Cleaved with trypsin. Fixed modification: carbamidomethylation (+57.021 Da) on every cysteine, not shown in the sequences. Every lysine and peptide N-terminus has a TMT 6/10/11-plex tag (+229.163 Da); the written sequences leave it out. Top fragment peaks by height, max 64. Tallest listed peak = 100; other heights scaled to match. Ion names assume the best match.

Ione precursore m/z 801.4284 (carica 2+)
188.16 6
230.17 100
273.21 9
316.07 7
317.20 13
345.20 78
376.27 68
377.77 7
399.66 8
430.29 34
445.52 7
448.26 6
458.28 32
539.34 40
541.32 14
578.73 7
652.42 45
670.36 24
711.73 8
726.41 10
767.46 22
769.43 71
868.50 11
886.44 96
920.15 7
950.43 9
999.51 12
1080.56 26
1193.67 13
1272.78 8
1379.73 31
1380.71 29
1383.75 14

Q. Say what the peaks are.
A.
* 230.17 = intact tag
* 886.44 = b6-CH4SO
* 345.20 = b1
* 769.43 = precursor-CH4SO^2
* 376.27 = y1
* 652.42 = y3
* 539.34 = y2
* 430.29 = a2
* 458.28 = b2
* 670.36 = b4-CH4SO
* 767.46 = y4
* 541.32 = b3-CH4SO
* 317.20 = a1
* 1193.67 = y8-CH4SO
* 868.50 = y5
* 950.43 = b6

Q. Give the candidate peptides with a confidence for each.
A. DLM(ox)ETDLYK
How sure: high, 99%
Competing matches: none found

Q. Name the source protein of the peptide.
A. Mitogen-activated protein kinase 1 (MAPK1, P28482), residues 106 to 114 (not unique: other genes encoding it, 1).

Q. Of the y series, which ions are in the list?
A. y1, y2, y3, y4 and y5.

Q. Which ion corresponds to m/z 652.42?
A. Assignment for m/z 652.42: y3, i.e. the last 3 residues (LYK), charge 1+.

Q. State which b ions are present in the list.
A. b1, b2 and b6.